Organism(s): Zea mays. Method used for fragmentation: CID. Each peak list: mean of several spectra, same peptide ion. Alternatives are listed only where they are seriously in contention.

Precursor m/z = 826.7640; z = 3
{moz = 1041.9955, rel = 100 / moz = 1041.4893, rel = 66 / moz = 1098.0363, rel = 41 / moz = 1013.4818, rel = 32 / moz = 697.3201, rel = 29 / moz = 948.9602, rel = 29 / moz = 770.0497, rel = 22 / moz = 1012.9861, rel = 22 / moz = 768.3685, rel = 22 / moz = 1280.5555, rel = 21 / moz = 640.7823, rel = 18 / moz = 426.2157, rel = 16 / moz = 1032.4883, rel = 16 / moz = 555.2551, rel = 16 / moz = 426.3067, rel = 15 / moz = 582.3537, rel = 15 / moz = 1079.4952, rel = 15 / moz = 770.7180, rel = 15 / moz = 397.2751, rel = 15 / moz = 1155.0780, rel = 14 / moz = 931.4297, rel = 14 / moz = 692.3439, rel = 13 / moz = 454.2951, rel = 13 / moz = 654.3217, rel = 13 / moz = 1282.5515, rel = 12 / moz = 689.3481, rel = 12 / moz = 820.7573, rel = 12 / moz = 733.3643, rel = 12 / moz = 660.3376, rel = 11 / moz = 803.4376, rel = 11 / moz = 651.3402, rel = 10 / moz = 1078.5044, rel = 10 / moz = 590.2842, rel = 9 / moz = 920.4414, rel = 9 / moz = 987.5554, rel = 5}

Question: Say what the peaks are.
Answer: {"426.22": "y(4)", "555.26": "y(5) +E", "654.32": "y(6) +V", "768.37": "y(7) +N", "931.43": "y(8) +Y", "1078.50": "y(9) +F", "1280.56": "y(11) +N[Deamidated]S", "640.78": "y(11)^2", "697.32": "y(12)^2 +L", "920.44": "y(16)^2", "948.96": "y(17)^2 +G", "1012.99": "y(19)^2 +GA", "1041.49": "y(20)^2 +G", "1098.04": "y(21)^2 +L", "770.05": "y(22)^3 +L", "397.28": "b(4)", "454.30": "b(5) +G", "582.35": "b(7) +GA", "1032.49": "y(20)-H2O^2", "426.31": "a(5)", "820.76": "parent-H2O^3", "1013.48": "y(19)^2 iso1", "1042.00": "y(20)^2 iso1"}

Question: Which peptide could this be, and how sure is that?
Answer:
* VALLGGAGLYAVLN[Deamidated]SFYNVEGGHR | 0.98